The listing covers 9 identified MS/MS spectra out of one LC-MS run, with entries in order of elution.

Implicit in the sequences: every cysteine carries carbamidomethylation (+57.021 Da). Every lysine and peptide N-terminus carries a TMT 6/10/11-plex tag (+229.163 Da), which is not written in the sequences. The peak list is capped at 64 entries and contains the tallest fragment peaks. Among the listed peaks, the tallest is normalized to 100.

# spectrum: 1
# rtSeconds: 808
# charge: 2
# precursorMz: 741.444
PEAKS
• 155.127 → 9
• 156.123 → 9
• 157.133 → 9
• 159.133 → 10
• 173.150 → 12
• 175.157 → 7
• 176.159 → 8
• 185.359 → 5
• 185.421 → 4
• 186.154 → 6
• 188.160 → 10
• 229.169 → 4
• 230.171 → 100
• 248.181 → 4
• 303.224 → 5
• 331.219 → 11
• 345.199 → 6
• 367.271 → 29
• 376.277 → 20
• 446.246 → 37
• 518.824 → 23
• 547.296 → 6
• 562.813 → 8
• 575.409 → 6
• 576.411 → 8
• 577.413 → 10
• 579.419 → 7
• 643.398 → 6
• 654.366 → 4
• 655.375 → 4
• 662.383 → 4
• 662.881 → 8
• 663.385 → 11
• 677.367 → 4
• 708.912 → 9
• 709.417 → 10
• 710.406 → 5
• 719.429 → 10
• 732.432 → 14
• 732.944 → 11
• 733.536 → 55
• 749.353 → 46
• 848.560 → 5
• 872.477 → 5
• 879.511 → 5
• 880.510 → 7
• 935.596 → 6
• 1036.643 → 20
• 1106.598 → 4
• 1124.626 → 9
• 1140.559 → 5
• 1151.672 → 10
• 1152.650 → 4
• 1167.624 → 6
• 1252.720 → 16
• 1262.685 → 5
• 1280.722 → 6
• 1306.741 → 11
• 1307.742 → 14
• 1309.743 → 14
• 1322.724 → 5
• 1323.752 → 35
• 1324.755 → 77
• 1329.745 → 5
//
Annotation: 376.277 = y1 +K, 733.536 = y2 +K, 848.560 = y3 +D, 935.596 = y4 +S, 1036.643 = y5 +T, 518.824 = y5 2+, 1151.672 = y6 +D, 331.219 = b1 +T, 446.246 = b2 +D, 547.296 = b3 +T, 749.353 = b5 +SD, 303.224 = a1, 230.171 = cleaved tag
Possible sequences: {"TDTSDKK": "high, 99%"}
Modifications: only the fixed ones | Formula: C55[13C]12H115N12[15N]3O21 | Residues whose order the peaks leave open: none

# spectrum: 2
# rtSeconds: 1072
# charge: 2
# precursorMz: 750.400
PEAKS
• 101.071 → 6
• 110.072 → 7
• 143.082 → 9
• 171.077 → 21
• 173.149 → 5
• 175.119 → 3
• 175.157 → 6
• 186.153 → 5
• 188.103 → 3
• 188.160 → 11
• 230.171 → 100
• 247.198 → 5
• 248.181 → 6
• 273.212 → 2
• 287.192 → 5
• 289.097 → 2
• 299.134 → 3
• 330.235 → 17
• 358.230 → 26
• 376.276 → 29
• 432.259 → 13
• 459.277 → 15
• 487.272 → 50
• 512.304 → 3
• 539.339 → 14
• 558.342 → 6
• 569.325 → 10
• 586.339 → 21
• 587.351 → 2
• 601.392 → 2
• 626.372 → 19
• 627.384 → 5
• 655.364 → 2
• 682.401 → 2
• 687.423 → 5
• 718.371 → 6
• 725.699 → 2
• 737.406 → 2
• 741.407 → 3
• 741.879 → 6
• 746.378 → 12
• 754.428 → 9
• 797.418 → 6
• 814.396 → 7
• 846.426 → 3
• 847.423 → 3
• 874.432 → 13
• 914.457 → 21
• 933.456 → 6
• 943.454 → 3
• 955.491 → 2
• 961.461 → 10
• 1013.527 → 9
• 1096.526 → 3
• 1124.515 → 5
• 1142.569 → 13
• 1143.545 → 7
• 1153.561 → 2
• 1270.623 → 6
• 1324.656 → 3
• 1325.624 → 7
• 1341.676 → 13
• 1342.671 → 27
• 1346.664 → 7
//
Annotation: 376.276 = y1 +K, 539.339 = y2 +Y, 626.372 = y3 +S, 754.428 = y4 +Q, 914.457 = y5 +C, 1013.527 = y6 +V, 1142.569 = y7 +E, 358.230 = b1 +Q, 487.272 = b2 +E, 586.339 = b3 +V, 746.378 = b4 +C, 874.432 = b5 +Q, 961.461 = b6 +S, 1124.515 = b7 +Y, 737.406 = y4-NH3, 943.454 = b6-H2O, 330.235 = a1, 459.277 = a2, 558.342 = a3, 718.371 = a4, 1096.526 = a7, 741.879 = prec-NH3 2+, 289.097 = internal CQ, 101.071 = Q immonium, 230.171 = cleaved tag
Possible sequences: {"QEVCQSYK": "high, 99%"}
Modifications: only the fixed ones | Formula: C59[13C]8H108N14[15N]2O20S | Residues whose order the peaks leave open: none

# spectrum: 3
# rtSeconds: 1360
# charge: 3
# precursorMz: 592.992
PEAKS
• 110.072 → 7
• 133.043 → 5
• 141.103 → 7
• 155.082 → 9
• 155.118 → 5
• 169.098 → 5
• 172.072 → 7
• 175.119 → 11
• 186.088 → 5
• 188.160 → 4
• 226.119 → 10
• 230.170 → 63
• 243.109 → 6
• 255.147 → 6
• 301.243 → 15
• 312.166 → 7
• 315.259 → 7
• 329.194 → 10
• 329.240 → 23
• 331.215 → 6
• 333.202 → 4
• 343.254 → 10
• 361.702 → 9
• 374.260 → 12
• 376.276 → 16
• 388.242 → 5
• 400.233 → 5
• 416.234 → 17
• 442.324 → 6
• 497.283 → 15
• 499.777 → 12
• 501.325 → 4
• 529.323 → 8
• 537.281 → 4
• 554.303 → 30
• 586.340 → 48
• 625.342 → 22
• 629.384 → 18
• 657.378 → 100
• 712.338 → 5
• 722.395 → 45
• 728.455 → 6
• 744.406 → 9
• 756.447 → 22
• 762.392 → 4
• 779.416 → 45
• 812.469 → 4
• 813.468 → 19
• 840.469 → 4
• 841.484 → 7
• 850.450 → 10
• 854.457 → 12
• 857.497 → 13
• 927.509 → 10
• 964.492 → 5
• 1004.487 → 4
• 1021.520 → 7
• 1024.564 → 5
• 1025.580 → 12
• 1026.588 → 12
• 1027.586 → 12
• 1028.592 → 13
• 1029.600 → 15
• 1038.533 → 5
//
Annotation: 175.119 = y1 +R, 329.194 = y3 +GP, 400.233 = y4 +A, 497.283 = y5 +P, 554.303 = y6 +G, 625.342 = y7 +A, 722.395 = y8 +P, 361.702 = y8 2+, 779.416 = y9 +G, 850.450 = y10 +A, 964.492 = y11 +N, 1021.520 = y12 +G, 416.234 = b2 +GE, 529.323 = b3 +I, 586.340 = b4 +G, 657.378 = b5 +A, 756.447 = b6 +V, 813.468 = b7 +G, 927.509 = b8 +N, 255.147 = y2-NH3, 312.166 = y3-NH3, 537.281 = y6-NH3, 762.392 = y9-NH3, 1004.487 = y12-NH3, 1038.533 = b10-NH3, 388.242 = a2, 501.325 = a3, 629.384 = a5, 728.455 = a6, 141.103 = internal PA-CO, 155.082 = internal GP, 169.098 = internal PA, 172.072 = internal GN, 186.088 = internal NA, 226.119 = internal AGP, 243.109 = internal GNA, 230.170 = cleaved tag
Possible sequences: {"GEIGAVGNAGPAGPAGPR": "high, 99%"}
Modifications: only the fixed ones | Formula: C73[13C]4H126N23[15N]O24 | Residues whose order the peaks leave open: G1-E2, G16-P17

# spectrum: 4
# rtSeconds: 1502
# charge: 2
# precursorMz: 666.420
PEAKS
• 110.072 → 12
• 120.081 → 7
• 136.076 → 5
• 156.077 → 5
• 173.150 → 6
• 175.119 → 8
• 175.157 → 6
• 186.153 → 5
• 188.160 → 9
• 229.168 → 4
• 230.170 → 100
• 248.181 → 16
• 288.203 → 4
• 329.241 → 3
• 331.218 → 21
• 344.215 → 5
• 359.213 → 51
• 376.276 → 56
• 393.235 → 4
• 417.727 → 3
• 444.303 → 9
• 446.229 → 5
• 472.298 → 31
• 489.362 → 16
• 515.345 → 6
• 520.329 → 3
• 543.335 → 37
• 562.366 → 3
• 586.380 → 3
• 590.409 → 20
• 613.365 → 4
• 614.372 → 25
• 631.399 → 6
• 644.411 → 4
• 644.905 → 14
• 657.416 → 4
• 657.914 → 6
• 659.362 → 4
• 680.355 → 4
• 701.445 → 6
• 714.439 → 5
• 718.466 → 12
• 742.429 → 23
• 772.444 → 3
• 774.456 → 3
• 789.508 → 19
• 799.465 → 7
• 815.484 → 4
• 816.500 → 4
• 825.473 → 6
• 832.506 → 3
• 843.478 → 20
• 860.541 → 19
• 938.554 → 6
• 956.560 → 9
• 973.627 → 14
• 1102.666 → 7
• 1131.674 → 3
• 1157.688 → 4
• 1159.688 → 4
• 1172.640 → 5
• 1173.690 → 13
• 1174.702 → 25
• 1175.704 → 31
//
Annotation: 376.276 = y1 +K, 489.362 = y2 +I, 590.409 = y3 +T, 718.466 = y4 +Q, 789.508 = y5 +A, 860.541 = y6 +A, 973.627 = y7 +L, 359.213 = b1 +E, 472.298 = b2 +L, 543.335 = b3 +A, 614.372 = b4 +A, 742.429 = b5 +Q, 843.478 = b6 +T, 956.560 = b7 +I, 701.445 = y4-NH3, 825.473 = b6-H2O, 938.554 = b7-H2O, 331.218 = a1, 444.303 = a2, 586.380 = a4, 714.439 = a5, 815.484 = a6, 657.416 = prec-H2O 2+, 230.170 = cleaved tag, 657.914 = prec-H2O 2+ isotope
Possible sequences: {"ELAAQTIK": "high, 99%"}
Modifications: only the fixed ones | Formula: C54[13C]8H108N12[15N]2O17 | Residues whose order the peaks leave open: none

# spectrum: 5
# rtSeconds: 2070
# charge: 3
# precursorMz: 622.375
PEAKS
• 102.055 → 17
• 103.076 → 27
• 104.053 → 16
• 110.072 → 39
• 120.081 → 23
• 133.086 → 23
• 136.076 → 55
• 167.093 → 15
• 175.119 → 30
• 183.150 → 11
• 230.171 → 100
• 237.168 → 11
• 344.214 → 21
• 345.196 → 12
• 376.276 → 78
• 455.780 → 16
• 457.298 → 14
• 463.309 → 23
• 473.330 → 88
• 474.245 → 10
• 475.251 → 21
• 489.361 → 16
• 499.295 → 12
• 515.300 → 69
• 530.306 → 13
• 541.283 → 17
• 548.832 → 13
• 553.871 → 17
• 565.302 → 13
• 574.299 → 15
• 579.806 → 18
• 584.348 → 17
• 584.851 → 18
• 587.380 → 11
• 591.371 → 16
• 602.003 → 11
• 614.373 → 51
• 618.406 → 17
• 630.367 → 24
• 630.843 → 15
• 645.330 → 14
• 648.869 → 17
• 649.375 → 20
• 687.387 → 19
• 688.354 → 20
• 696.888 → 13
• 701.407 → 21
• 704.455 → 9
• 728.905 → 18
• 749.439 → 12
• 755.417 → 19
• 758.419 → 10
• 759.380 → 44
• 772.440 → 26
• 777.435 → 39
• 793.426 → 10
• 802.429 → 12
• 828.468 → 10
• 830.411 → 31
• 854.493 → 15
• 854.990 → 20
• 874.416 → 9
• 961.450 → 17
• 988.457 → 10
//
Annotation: 376.276 = y1 +K, 473.330 = y2 +P, 237.168 = y2 2+, 553.871 = y5 2+ +YLK, 345.196 = b1 +D, 474.245 = b2 +E, 759.380 = b5 +LGD, 696.888 = b8 2+ +YLK, 749.439 = internal DYLK, 102.055 = E immonium, 136.076 = Y immonium, 230.171 = cleaved tag
Possible sequences: {"DELGDYLKPK": "fairly high, 95%"}
Modifications: only the fixed ones | Formula: C77[13C]12H144N15[15N]3O24 | Residues whose order the peaks leave open: L3-D5, Y6-K8

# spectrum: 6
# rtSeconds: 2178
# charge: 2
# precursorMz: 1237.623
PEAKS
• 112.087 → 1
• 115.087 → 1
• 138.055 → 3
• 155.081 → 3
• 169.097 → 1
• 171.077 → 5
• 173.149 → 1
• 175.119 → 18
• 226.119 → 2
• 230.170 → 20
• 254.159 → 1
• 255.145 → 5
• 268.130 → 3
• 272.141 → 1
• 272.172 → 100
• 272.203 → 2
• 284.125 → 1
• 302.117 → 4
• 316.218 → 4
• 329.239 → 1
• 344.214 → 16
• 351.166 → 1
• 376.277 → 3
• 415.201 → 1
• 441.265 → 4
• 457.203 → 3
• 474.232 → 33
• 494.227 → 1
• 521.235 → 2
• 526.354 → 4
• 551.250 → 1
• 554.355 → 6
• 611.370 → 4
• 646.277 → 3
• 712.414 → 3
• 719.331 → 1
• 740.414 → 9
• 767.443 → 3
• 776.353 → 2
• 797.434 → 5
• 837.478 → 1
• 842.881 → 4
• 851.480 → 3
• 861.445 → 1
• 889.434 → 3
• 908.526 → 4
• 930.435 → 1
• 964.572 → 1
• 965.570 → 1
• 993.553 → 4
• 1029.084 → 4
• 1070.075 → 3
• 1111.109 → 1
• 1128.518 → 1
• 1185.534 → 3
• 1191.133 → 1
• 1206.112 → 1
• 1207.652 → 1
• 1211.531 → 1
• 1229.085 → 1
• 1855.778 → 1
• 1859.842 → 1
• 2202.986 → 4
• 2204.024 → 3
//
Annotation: 175.119 = y1 +R, 272.172 = y2 +P, 344.214 = b1 +N, 441.265 = b2 +P, 554.355 = b3 +L, 611.370 = b4 +G, 740.414 = b5 +E, 797.434 = b6 +G, 993.553 = b8 +PV, 254.159 = y2-H2O, 255.145 = y2-NH3, 316.218 = a1, 526.354 = a3, 712.414 = a5, 155.081 = internal GP, 284.125 = internal EGP, 112.087 = R-NH3 immonium, 230.170 = cleaved tag
Possible sequences: {"NPLGEGPVSNTVAFSTESADPR": "fairly high, 90%"}
Modifications: only the fixed ones | Formula: C103[13C]4H169N28[15N]O38 | Residues whose order the peaks leave open: P7-V8, S9-D20

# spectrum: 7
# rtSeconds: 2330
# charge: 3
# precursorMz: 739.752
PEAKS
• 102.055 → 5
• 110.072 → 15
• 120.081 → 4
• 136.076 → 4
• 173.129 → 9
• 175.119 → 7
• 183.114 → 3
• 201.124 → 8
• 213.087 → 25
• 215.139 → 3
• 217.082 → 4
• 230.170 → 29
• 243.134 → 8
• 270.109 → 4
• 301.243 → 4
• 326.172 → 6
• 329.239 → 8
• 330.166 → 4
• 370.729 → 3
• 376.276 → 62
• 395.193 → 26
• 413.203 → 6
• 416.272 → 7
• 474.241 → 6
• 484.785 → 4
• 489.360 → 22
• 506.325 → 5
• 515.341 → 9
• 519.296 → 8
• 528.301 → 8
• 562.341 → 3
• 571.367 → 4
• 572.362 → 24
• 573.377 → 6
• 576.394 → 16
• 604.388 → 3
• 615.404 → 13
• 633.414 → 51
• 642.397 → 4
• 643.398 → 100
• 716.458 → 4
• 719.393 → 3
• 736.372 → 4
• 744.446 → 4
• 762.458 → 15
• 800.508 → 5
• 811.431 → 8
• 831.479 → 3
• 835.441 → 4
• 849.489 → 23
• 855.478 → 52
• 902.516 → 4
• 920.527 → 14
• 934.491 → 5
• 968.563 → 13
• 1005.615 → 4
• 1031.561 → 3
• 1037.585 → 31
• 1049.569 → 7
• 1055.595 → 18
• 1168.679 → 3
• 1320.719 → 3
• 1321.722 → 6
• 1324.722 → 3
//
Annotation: 376.276 = y1 +K, 489.360 = y2 +I, 576.394 = y3 +S, 633.414 = y4 +G, 762.458 = y5 +E, 849.489 = y6 +S, 920.527 = y7 +A, 1049.569 = y8 +E, 329.239 = b1 +V, 416.272 = b2 +S, 515.341 = b3 +V, 572.362 = b4 +G, 643.398 = b5 +A, 855.478 = b7 +PD, 968.563 = b8 +L, 1055.595 = b9 +S, 1168.679 = b10 +L, 615.404 = y4-H2O, 744.446 = y5-H2O, 831.479 = y6-H2O, 902.516 = y7-H2O, 1031.561 = y8-H2O, 1037.585 = b9-H2O, 301.243 = a1, 173.129 = internal LS-CO, 183.114 = internal LS-H2O, 201.124 = internal LS, 213.087 = internal PD, 215.139 = internal LE-CO, 217.082 = internal SE, 243.134 = internal LE, 326.172 = internal PDL, 330.166 = internal SLE, 413.203 = internal PDLS, 102.055 = E immonium, 230.170 = cleaved tag
Possible sequences: {"VSVGAPDLSLEASEGSIK": "high, 99%"}
Modifications: only the fixed ones | Formula: C91[13C]8H167N21[15N]2O33 | Residues whose order the peaks leave open: P6-D7

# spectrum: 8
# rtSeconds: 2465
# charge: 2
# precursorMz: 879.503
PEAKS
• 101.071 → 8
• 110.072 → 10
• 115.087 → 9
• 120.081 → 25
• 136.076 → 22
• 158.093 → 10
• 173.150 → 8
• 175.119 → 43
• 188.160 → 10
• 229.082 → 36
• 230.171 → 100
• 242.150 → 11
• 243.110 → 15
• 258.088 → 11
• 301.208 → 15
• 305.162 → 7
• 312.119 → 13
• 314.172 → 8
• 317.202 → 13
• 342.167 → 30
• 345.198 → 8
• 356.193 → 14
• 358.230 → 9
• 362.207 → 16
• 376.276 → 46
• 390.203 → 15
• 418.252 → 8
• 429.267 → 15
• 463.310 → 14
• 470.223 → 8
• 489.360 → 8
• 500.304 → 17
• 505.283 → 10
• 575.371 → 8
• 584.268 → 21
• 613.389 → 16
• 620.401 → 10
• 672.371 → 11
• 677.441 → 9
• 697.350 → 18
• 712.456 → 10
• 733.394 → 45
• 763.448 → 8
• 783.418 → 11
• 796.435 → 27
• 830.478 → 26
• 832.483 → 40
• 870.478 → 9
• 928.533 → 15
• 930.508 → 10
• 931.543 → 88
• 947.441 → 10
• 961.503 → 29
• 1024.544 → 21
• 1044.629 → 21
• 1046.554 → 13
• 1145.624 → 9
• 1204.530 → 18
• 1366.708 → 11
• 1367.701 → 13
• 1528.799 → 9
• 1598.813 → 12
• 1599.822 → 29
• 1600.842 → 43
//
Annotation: 175.119 = y1 +R, 830.478 = y8, 1046.554 = y10 +TD, 1145.624 = y11 +V, 301.208 = b1 +A, 429.267 = b2 +Q, 500.304 = b3 +A, 613.389 = b4 +L, 712.456 = b5 +V, 928.533 = b7 +TD, 158.093 = y1-NH3, 101.071 = Q immonium, 230.171 = cleaved tag
Possible sequences: {"AQALVTDLGTAELAR": "high, 99%"}
Modifications: only the fixed ones | Formula: C73[13C]4H133N20[15N]O25 | Residues whose order the peaks leave open: T6-D7, L8-A14

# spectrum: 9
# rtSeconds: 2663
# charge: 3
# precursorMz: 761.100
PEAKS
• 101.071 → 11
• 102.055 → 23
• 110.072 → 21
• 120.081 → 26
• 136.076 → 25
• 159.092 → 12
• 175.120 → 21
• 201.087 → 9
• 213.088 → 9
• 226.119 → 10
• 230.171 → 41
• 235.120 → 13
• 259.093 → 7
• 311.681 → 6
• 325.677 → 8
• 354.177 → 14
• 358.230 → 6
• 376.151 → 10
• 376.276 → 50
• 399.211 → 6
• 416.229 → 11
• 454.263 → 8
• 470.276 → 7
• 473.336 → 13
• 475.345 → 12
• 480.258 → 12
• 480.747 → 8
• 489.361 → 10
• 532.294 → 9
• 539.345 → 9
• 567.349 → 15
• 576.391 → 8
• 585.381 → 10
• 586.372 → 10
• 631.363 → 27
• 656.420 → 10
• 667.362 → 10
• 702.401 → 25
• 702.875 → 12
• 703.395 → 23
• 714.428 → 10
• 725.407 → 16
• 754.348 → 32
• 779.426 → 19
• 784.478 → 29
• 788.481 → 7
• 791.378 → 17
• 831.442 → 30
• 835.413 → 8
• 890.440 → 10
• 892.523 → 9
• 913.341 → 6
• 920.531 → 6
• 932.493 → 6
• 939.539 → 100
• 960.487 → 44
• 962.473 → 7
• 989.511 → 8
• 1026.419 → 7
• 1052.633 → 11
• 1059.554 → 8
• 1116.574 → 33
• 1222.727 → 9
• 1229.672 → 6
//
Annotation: 175.120 = y1 +R, 586.372 = y5, 714.428 = y6 +Q, 939.539 = y8 +PQ, 470.276 = y8 2+, 1052.633 = y9 +L, 1222.727 = y11 +GL, 358.230 = b1 +Q, 532.294 = b3 +SS, 631.363 = b4 +V, 702.401 = b5 +A, 831.442 = b6 +E, 960.487 = b7 +E, 1059.554 = b8 +V, 1116.574 = b9 +G, 1229.672 = b10 +L, 932.493 = a7, 354.177 = internal PQQ, 101.071 = Q immonium, 102.055 = E immonium, 230.171 = cleaved tag
Possible sequences: {"QSSVAEEVGLLPQQIQAVR": "high, 99%"}
Modifications: only the fixed ones | Formula: C96[13C]4H170N27[15N]O32 | Residues whose order the peaks leave open: P12-Q13, I15-V18

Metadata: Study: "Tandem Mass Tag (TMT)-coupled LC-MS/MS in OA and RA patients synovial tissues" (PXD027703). The sample was obtained from Homo sapiens. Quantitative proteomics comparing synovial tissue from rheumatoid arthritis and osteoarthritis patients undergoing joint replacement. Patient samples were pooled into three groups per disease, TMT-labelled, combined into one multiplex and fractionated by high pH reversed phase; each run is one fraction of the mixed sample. Synovial tissue lysed in SDT buffer (SDS, Tris, DTT), trypsin digestion, TMT labelling, high pH reversed-phase fractionation into fractions, LC-MS/MS on Q Exactive. Recorded for this sample: run type: fraction series; material: synovial tissue; mixed groups: rheumatoid arthritis pools and osteoarthritis pools; extract: high pH reversed-phase peptide fraction. Peptides were produced with trypsin as the protease. The measurements used Q Exactive as the mass spectrometer and HCD for fragmentation.